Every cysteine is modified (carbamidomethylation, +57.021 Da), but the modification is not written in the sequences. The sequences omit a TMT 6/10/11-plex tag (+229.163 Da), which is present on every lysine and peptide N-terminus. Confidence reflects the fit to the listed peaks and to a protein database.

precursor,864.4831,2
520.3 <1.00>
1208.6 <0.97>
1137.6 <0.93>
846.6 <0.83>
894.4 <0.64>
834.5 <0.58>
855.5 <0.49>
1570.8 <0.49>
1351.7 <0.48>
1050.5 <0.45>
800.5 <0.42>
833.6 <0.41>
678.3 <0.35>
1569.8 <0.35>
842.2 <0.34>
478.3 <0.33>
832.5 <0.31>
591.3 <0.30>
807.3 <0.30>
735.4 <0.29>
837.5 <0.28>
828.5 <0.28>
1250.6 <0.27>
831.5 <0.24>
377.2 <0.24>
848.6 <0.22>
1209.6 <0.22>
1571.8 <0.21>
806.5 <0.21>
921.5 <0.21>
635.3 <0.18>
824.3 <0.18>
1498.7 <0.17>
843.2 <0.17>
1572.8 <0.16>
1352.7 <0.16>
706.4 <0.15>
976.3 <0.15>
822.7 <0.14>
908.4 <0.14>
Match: FTISGVSTADSGK (0.99)
Elemental formula: C70[13C]8H128N16[15N]2O25; Theoretical neutral mass: 1726.9507 Da; Mass error: +0.5 ppm; Explained intensity: 62%; Protein match: Myomesin-1 (Myom1, Q62234); Residues: 1613-1625; Neutral mass: 1726.952 Da; Peptide ends: one end was not made by the enzyme
Assignments: 520.3 -> y3; 1208.6 -> b10; 1137.6 -> y10; 894.4 -> y7; 834.5 -> b6; 855.5 -> prec-H2O(2+); 1351.7 -> y12; 1050.5 -> y9; 678.3 -> b4; 478.3 -> b2; 591.3 -> b3; 807.3 -> y6; 735.4 -> b5; 1250.6 -> y11; 377.2 -> b1; 1209.6 -> b10+i; 806.5 -> a6; 921.5 -> b7; 635.3 -> y4; 1352.7 -> b12; 706.4 -> y5

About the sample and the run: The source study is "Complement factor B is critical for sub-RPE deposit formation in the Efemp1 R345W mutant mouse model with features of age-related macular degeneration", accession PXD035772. Species of origin: Mus musculus. Digestion protease: trypsin. Instrument = Orbitrap Fusion Lumos; fragmentation = CID. Fragment tolerance: 0.5 m/z.